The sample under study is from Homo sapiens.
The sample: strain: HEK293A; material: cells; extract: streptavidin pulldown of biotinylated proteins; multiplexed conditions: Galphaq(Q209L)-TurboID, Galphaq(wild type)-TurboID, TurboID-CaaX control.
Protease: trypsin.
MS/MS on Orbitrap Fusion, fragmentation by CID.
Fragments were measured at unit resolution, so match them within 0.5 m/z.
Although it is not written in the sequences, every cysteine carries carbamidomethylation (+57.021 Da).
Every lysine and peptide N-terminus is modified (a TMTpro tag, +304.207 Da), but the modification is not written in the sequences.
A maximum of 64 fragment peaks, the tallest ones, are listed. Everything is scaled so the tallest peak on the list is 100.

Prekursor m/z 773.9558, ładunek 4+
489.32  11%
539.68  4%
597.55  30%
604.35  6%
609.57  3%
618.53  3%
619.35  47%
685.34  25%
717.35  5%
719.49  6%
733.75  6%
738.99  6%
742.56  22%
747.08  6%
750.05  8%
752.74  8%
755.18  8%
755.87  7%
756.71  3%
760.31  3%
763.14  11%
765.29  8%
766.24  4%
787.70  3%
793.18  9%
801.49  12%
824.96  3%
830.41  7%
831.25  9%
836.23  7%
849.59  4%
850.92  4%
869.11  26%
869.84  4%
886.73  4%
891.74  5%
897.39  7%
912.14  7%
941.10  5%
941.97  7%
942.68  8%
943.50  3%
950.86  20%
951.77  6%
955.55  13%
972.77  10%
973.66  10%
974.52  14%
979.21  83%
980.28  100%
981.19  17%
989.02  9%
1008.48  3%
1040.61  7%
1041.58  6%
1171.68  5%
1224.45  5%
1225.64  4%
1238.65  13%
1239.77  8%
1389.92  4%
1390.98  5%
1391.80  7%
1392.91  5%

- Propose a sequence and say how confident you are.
  VELKDQTKPTPLILDEQGR
Reliability: 0.99

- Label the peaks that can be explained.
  [(489.32, "y4"), (597.55, "b5++"), (604.35, "y5"), (618.53, "a3"), (619.35, "y11++ or b8+++"), (685.34, "b10+++"), (717.35, "y6"), (755.18, "b12+++"), (793.18, "b13+++"), (830.41, "y7"), (836.23, "y12++"), (869.11, "b15+++"), (886.73, "y13++"), (950.86, "y14++"), (973.66, "b18+++"), (1040.61, "y9"), (1041.58, "y9 13C"), (1224.45, "y16++"), (1238.65, "y11"), (1239.77, "y11 13C")]

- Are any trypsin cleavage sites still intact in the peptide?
  No cut occurred after K4, so the count is 1.